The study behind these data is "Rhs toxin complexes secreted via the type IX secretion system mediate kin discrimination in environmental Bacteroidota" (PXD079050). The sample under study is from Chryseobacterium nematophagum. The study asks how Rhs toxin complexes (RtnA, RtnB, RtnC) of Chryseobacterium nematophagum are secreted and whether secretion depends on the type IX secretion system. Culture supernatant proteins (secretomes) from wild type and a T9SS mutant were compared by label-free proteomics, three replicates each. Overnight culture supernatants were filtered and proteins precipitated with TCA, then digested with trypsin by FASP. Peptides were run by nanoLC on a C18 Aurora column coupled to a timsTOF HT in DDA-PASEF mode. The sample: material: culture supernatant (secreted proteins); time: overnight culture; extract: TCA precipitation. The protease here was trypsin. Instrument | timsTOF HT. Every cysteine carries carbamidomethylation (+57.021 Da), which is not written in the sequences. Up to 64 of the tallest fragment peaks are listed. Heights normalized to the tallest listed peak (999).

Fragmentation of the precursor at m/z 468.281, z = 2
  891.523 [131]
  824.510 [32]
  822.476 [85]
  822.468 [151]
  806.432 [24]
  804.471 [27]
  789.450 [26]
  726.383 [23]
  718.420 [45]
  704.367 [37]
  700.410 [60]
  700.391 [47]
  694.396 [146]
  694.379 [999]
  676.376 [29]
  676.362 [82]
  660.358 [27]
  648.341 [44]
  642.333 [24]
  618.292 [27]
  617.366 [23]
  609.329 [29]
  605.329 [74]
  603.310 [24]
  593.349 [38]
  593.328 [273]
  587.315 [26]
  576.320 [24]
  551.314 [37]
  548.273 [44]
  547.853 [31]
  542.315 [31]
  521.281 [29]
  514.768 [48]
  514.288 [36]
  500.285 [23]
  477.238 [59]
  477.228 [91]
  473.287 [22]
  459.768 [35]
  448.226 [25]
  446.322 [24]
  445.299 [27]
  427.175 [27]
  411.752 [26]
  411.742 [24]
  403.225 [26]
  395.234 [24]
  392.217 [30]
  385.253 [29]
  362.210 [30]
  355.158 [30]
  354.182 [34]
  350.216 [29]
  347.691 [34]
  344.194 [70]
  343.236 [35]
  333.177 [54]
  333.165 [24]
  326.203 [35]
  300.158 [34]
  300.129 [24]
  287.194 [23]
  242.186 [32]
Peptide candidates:
* LKTFLDAK | high
Mods: none
Bond coverage: 6 of 7
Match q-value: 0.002
Taxon: Chryseobacterium nematophagum
Precursor neutral mass: 934.547 Da
Peptide ends: one end was not made by the enzyme
Residues whose order the peaks leave open: F4-L5
Ion assignments: y6 694.379, y5 593.328, y7 822.468, y6-H2O 676.362, b6-H2O 700.410, internal TFLD 477.238, y3 333.177, b6 718.420, b3-NH3 326.203, b3 343.236, precursor-NH3^2 459.768, y6^2 347.691, internal LDA 300.158, b2 242.186, internal TFL 362.210, y7-H2O 804.471, y7-NH3^2 403.225, b7 789.450, y7^2 411.742, b7^2 395.234